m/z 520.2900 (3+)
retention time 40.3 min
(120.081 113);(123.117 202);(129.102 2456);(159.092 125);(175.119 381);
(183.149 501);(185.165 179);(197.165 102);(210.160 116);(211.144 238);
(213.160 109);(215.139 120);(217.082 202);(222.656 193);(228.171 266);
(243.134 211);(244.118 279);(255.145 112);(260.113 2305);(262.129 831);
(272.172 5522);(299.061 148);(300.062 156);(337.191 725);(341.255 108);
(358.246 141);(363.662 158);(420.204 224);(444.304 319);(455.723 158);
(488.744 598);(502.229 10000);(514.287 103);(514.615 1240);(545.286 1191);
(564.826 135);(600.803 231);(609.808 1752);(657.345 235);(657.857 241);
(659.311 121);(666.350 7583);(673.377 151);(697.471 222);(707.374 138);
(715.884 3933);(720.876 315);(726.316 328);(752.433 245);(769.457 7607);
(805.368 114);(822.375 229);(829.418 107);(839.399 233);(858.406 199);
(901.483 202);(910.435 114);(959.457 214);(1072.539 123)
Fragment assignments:
  175.119 y(1) +R
  444.304 y(3) +RL
  222.656 y(3)²⁺
  673.377 y(5) +ND
  337.191 y(5)²⁺
  488.744 y(8)²⁺ +TSD
  545.286 y(9)²⁺ +L
  609.808 y(10)²⁺ +E
  666.350 y(11)²⁺ +L
  715.884 y(12)²⁺ +V
  228.171 b(2) +KV
  341.255 b(3) +L
  858.406 y(7)-NH3
  959.457 y(8)-NH3
  1072.539 y(9)-NH3
  600.803 y(10)-H2O²⁺
  657.345 y(11)-H2O²⁺
  707.374 y(12)-NH3²⁺
  210.160 b(2)-H2O
  211.144 b(2)-NH3
  514.287 precursor-H2O³⁺
  514.615 precursor-NH3³⁺
Best hit: KVLELTSDNDRLR (confidence 0.99)
Mods: none
Elemental formula: C65H115N21O23
Monoisotopic mass: 1557.8475 Da
Error: +0.4 ppm
Cleavages seen: 8 of 12
From protein: CCAAT/enhancer-binding protein alpha (CEBPA, P49715)
Organism: Homo sapiens
Precursor neutral mass: 1557.848 Da
Order not shown by the fragments: T6-D8, N9-D10, R11-L12

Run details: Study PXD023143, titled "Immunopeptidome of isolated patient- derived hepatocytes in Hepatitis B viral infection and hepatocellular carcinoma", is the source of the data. The sample was prepared from Homo sapiens. Sample preparation did not include digestion with a protease. Fragmentation: HCD; instrument: Orbitrap Fusion Lumos.